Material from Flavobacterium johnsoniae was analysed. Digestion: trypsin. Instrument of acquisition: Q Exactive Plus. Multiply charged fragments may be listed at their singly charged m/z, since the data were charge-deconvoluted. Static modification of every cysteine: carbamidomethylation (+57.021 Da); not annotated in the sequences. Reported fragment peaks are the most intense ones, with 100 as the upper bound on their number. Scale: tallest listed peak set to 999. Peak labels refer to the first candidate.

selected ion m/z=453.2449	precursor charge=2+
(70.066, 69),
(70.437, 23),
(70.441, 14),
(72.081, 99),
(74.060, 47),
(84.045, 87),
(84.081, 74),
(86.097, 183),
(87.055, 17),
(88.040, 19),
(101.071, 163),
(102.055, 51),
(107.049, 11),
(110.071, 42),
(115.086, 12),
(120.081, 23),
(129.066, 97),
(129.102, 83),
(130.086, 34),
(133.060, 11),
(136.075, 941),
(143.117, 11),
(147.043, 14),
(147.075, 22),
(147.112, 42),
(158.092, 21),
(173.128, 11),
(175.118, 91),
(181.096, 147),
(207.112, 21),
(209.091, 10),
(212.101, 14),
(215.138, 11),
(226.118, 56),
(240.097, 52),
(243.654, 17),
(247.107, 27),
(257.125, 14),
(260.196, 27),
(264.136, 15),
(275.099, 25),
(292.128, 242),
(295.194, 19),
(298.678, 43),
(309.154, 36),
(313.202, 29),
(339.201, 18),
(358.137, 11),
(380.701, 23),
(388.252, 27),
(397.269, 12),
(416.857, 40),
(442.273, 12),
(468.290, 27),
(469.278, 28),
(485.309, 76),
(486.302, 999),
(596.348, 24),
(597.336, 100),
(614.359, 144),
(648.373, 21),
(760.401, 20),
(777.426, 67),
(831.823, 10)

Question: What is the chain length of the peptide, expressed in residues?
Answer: 8 amino acid residues.

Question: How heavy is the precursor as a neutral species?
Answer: Mass (neutral) 904.475 Da, computed as (m/z − 1.00728) × 2.

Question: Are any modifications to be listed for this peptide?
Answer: No.

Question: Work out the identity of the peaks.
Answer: 175.118 y1 +R, 486.302 y4 +PTL, 243.654 y4²⁺, 614.359 y5 +Q, 777.426 y6 +Y, 129.066 b2 +GA, 292.128 b3 +Y, 158.092 y1-NH3, 468.290 y4-H2O, 469.278 y4-NH3, 596.348 y5-H2O, 597.336 y5-NH3, 298.678 y5-H2O²⁺, 760.401 y6-NH3, 380.701 y6-NH3²⁺, 101.071 a2, 264.136 a3, 215.138 TL internal, 226.118 QP internal, 70.066 immonium P, 74.060 immonium T, 84.045 immonium Q-NH3, 86.097 immonium L/I, 136.075 immonium Y

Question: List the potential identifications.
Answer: GAYQPTLR
Assignment confidence: 0.95

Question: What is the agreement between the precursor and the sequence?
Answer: The theoretical value, m/z 453.2456, yields a relative error of -1.6 ppm.

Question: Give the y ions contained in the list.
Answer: y1, y4, y5 and y6.